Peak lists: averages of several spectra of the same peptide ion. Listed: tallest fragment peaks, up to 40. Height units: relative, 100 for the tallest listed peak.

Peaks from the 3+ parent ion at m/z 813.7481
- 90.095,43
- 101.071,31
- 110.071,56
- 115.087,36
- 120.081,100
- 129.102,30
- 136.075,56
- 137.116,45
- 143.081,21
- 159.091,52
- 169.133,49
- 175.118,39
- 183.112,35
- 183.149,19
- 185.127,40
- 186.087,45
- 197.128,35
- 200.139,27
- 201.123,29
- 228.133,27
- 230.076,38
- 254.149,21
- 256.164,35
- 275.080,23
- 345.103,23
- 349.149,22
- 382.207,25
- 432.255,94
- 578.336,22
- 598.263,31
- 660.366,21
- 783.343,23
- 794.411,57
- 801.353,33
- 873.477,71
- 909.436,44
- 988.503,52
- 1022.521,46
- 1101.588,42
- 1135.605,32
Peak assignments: 175.12 is y1 +R, 432.26 is y4 +SGL, 660.37 is y6 +LD, 873.48 is y9 +GGV, 988.50 is y10 +D, 1101.59 is y11 +I, 228.13 is b2 +QV, 598.26 is b5-NH3, 101.07 is a1, 200.14 is a2, 230.08 is int DGG, 254.15 is int PVG, 382.21 is int PVGQ
Matches: {"QVC(+57.02)NLAD(+57.02)PVGQVIDGGVLDSGLR": "65%", "(+57.02)-QVC(+57.02)NLADPVGQVIDGGVLDSGLR": "25%"}
Protein's organism: Escherichia coli

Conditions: This sample is of Escherichia coli origin. Fragmentation | HCD.